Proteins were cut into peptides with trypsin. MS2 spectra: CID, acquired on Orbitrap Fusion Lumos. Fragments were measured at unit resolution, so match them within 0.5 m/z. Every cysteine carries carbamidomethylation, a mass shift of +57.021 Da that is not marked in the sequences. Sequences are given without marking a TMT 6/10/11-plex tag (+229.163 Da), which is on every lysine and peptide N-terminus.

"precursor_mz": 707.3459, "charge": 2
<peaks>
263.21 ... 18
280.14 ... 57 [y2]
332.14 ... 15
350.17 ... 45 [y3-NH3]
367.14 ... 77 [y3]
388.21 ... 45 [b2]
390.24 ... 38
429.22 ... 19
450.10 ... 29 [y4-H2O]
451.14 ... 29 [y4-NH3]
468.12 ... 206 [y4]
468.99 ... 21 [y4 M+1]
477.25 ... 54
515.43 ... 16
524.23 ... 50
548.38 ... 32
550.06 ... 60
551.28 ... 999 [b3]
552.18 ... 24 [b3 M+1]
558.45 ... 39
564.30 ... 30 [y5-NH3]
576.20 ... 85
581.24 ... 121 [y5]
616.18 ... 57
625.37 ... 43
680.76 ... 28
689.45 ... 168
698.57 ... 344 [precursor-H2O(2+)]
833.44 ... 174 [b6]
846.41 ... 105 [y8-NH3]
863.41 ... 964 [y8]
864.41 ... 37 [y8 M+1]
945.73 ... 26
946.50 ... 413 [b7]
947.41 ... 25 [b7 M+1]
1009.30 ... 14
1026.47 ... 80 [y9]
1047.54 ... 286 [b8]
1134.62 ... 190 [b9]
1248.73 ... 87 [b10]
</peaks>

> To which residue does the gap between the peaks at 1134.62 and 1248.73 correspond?
Measured gap 114.11 versus residue mass 114.04: a match to asparagine (N).

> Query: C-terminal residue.
Methionine (M)

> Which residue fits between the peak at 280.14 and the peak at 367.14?
Here the gap is 87.00, a match for serine (S) with its residue mass of 87.03.

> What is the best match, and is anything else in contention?
1) SAYPGQITSNM(+15.99), very high, 99%

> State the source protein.
Serine protease 1 (PRSS1, P00760, Bos taurus), residues 173 to 183.

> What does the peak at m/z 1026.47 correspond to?
mz=1026.47; ion=y9; description=the last 9 residues (YPGQITSNM), charge 1+

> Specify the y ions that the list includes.
y2, y3, y4, y5, y8 and y9.